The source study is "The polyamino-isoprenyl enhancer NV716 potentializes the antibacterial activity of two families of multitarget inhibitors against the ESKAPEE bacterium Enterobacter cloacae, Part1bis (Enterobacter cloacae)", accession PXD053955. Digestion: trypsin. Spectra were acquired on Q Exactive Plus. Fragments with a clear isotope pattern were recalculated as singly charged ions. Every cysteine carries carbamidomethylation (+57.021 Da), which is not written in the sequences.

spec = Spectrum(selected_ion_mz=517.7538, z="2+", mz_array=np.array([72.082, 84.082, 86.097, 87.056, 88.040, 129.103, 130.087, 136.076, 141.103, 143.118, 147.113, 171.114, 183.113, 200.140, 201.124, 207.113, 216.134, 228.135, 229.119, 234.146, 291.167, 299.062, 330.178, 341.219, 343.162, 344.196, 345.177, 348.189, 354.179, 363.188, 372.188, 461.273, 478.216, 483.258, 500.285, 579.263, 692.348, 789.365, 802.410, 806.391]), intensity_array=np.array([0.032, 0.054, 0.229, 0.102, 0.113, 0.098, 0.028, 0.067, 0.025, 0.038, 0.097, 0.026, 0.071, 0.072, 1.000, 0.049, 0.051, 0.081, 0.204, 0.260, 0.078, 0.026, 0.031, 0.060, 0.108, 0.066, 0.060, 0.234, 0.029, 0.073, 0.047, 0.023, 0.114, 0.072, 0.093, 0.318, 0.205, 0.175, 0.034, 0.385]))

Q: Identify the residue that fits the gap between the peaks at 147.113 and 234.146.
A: It works out to 87.033, which fits serine (S) (residue mass 87.032).

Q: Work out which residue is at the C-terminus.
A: The residue is lysine (K).

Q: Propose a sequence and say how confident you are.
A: DLNLTDESK - confident, 99%

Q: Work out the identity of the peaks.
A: 84.082 (imm(K-NH3)); 86.097 (imm(L/I)); 87.056 (imm(N)); 88.040 (a1); 129.103 (y1-H2O); 130.087 (y1-NH3); 147.113 (y1); 200.140 (int LN-CO); 201.124 (a2); 216.134 (y2-H2O); 228.135 (int LN); 229.119 (b2); 234.146 (y2); 341.219 (int LNL); 343.162 (b3); 345.177 (y3-H2O); 363.188 (y3); 478.216 (y4); 579.263 (y5); 692.348 (y6); 789.365 (y7-NH3); 806.391 (y7)

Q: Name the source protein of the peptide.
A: Aspartate--tRNA ligase (aspS, A0A7H8UFR6), residues 416 to 424; number of other genes with the same peptide: 1.

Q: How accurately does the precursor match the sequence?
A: Against the calculated m/z of 517.7537, the error is +0.3 ppm.

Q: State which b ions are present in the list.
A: b2 and b3.